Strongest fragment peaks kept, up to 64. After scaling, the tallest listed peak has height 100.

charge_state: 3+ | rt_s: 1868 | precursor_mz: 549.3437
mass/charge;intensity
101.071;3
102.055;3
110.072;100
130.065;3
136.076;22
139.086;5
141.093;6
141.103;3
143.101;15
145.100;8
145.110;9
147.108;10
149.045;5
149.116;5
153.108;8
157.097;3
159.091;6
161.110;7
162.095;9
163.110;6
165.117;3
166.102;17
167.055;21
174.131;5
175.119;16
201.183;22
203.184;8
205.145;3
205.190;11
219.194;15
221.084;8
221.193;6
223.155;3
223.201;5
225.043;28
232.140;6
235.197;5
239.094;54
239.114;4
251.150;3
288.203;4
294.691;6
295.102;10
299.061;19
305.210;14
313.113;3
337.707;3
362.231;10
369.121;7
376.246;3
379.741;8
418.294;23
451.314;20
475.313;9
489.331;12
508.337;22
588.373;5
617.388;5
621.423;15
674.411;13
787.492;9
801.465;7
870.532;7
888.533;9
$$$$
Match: [+304.2054]-LAQGLTHLGK[+304.2054]
Confidence: high
Lower-ranked matches: n/a
Explained intensity: 36%
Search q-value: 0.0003
Neutral mass: 1645.009 Da
Peak identities: 101.07 is imm Q | 110.07 is imm H | 305.21 is tag ion | 379.74 is y4++ | 418.29 is b1+ | 451.31 is y1+ | 489.33 is b2+ | 508.34 is y2+ | 617.39 is b3+ | 621.42 is y3+ | 674.41 is b4+ | 787.49 is b5+ | 870.53 is b6-H2O+ | 888.53 is b6+

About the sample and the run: Proteins were digested with trypsin. The instrument was Q Exactive.